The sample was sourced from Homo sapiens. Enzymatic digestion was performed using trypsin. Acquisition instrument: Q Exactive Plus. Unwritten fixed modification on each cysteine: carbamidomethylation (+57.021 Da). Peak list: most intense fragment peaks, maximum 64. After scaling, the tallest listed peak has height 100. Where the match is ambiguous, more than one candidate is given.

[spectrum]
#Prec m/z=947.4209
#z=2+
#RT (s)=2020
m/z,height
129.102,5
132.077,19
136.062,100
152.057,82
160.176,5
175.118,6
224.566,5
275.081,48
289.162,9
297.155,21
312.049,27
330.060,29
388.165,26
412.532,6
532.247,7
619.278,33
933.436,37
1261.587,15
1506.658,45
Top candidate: NCLGTSEAQSNLSGGENR
P(correct): 90%
Calculated monoisotopic mass: 1892.8283 Da | Mass error: -0.5 ppm | Protein: Grainyhead-like protein 2 homolog (GRHL2, Q6ISB3) | Position in protein: 96-113 | Observed mass: 1892.827 Da | Residues the ladder does not order: N1-C2, G4-S6, E7-Q9, S10-L12, G14-E16
Fragment ions: 275.081 (b2); 933.436 (y9); 619.278 (y6); 388.165 (b3); 1261.587 (y12); 289.162 (y2); 532.247 (y5); 175.118 (y1)